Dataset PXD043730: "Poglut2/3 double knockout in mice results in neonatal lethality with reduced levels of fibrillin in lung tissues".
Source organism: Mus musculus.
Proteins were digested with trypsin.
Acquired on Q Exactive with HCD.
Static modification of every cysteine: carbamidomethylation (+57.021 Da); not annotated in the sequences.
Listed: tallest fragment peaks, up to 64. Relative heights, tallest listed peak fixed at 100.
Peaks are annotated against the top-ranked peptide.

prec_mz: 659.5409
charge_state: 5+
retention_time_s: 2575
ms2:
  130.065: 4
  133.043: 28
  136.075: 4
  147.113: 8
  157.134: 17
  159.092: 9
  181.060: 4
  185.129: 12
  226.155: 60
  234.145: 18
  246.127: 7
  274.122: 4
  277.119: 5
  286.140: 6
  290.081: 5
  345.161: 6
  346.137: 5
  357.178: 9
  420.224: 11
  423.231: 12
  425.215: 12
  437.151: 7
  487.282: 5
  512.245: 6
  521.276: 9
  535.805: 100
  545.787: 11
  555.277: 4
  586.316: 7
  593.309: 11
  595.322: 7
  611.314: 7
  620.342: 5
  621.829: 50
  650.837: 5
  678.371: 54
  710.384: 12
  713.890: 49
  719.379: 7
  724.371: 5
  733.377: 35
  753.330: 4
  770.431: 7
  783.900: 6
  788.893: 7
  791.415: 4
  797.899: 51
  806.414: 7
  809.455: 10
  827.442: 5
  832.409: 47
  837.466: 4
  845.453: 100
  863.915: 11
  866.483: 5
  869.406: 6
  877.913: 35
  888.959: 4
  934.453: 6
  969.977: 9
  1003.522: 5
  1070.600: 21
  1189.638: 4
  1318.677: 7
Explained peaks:
147.113: y1+
234.145: y2+
420.224: y3+
521.276: y4+
620.342: y5+
845.453: y7+
423.231: y7++
487.282: y8++
1070.600: y9+
535.805: y9++
621.829: y11++
678.371: y12++
713.890: y13++
770.431: y14++
425.215: b4+
512.245: b5+
611.314: b6+
710.384: b7+
809.455: b8+
866.483: b9+
545.787: b11++
1189.638: b12+
595.322: b12++
1318.677: b13+
733.377: b14++
797.899: b15++
877.913: b16++
934.453: b17++
969.977: b18++
827.442: y7-H2O+
586.316: b12-H2O++
650.837: b13-H2O++
724.371: b14-H2O++
788.893: b15-H2O++
157.134: internal-LA-CO
185.129: internal-LA
226.155: internal-PK
246.127: internal-CL-CO
274.122: internal-CL
277.119: internal-EF
286.140: internal-LGD
290.081: internal-EC
345.161: internal-CLA
357.178: internal-ALGD
437.151: internal-FEC
133.043: imm. C(cam)
159.092: imm. W
Proposed sequence: TSVHSVVVGHSVEFECLALGDPKPQVTWSK 0.99
Chemical formula: C147H229N39O45S
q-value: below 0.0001
Taxon: Mus musculus
Observed mass: 3292.668 Da
Stretches of unproven order: T1-H4, H10-S11, G20-D21, P24-Q25